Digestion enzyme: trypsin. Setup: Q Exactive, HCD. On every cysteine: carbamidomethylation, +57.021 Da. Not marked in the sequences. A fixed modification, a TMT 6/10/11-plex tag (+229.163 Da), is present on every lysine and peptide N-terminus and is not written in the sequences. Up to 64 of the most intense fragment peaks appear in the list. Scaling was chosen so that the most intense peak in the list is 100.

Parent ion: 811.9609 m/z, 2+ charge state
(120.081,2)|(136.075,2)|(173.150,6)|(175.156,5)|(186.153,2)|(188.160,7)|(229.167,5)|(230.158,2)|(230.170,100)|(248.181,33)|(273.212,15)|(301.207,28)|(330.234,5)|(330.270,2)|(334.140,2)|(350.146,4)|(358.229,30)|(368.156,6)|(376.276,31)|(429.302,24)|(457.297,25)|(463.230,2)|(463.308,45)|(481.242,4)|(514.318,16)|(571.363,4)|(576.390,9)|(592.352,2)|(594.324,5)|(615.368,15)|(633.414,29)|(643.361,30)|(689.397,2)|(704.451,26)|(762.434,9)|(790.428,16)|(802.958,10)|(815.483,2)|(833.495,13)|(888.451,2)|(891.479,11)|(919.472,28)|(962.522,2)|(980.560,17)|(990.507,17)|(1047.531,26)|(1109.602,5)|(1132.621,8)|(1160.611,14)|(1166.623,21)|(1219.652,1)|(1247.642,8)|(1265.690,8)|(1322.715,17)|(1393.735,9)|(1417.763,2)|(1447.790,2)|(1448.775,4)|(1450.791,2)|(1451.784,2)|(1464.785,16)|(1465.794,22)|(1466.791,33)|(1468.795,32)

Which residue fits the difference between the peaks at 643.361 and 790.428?
Measured gap 147.067 versus residue mass 147.068: a match to phenylalanine (F).

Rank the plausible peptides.
AGVGEFEAGISK
P(correct): 99%

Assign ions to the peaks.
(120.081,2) imm. F|(136.075,2) ?|(173.150,6) ?|(175.156,5) ?|(186.153,2) ?|(188.160,7) ?|(229.167,5) ?|(230.158,2) ?|(230.170,100) intact tag|(248.181,33) ?|(273.212,15) a1+|(301.207,28) b1+|(330.234,5) a2+|(330.270,2) ?|(334.140,2) internal GEF|(350.146,4) ?|(358.229,30) b2+|(368.156,6) ?|(376.276,31) y1+|(429.302,24) a3+|(457.297,25) b3+|(463.230,2) ?|(463.308,45) y2+|(481.242,4) ?|(514.318,16) b4+|(571.363,4) ?|(576.390,9) y3+|(592.352,2) ?|(594.324,5) ?|(615.368,15) a5+|(633.414,29) y4+|(643.361,30) b5+|(689.397,2) ?|(704.451,26) y5+|(762.434,9) a6+|(790.428,16) b6+|(802.958,10) parent-H2O++|(815.483,2) y6-H2O+|(833.495,13) y6+|(888.451,2) ?|(891.479,11) a7+|(919.472,28) b7+|(962.522,2) ?|(980.560,17) y7+|(990.507,17) b8+|(1047.531,26) b9+|(1109.602,5) y8+|(1132.621,8) a10+|(1160.611,14) b10+|(1166.623,21) y9+|(1219.652,1) a11+|(1247.642,8) b11+|(1265.690,8) y10+|(1322.715,17) y11+|(1393.735,9) ?|(1417.763,2) ?|(1447.790,2) ?|(1448.775,4) ?|(1450.791,2) ?|(1451.784,2) ?|(1464.785,16) ?|(1465.794,22) ?|(1466.791,33) ?|(1468.795,32) ?

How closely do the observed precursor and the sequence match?
Calculated m/z: 811.9613; error: -0.5 ppm.

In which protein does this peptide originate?
Elongation factor 1-alpha 1 (EEF1A1, P68104), residues 118 to 129; number of other genes with the same peptide: 2.